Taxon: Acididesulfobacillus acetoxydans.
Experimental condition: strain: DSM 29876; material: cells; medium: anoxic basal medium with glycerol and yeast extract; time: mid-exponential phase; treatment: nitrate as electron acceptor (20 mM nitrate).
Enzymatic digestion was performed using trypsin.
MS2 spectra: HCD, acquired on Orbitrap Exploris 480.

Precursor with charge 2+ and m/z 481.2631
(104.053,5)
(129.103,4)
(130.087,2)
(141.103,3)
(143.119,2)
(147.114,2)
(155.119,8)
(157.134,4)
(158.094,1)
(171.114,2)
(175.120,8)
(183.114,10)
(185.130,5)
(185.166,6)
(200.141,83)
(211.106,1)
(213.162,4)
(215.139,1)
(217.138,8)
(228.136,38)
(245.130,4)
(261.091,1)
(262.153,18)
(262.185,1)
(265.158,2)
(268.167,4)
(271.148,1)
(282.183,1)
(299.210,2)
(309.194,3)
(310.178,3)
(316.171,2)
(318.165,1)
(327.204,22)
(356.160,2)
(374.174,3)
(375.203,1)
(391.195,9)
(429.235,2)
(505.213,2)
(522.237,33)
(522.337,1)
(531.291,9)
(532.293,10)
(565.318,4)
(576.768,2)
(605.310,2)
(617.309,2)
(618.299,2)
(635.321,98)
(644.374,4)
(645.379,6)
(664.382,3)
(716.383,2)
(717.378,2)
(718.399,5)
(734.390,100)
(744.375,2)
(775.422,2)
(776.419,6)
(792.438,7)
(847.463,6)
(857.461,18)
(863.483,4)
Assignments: 104.053 Imm-M, 158.094 y1-NH3, 175.120 y1, 185.166 int. LV-CO, 200.141 a2, 211.106 b2-NH3, 213.162 int. LV, 228.136 b2, 261.091 int. ME, 262.153 y2, 299.210 a3, 309.194 b3-H2O, 310.178 b3-NH3, 318.165 y5(2+), 327.204 b3, 374.174 int. LME, 391.195 y3, 505.213 y4-NH3, 522.237 y4, 617.309 y5-H2O, 618.299 y5-NH3, 635.321 y5, 716.383 y6-H2O, 734.390 y6
What it could be:
#1 NLVLMESR 0.99
Elemental formula: C40H72N12O13S | Error: +5.6 ppm | Cleavages seen: 6 of 7 | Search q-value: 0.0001 | Source protein: CoB--CoM heterodisulfide reductase iron-sulfur subunit D (DEACI_0461, A0A8S0WE39) | Location: 398-405 | Taxon: Acididesulfobacillus acetoxydans | Measured neutral mass: 960.512 Da
Probable co-eluting peptide: LAMIGVAER, charge 2, m/z 480.27; its peaks: 185.130 b2, 316.171 b3, 375.203 y3, 531.291 y5, 644.374 y6, 775.422 y7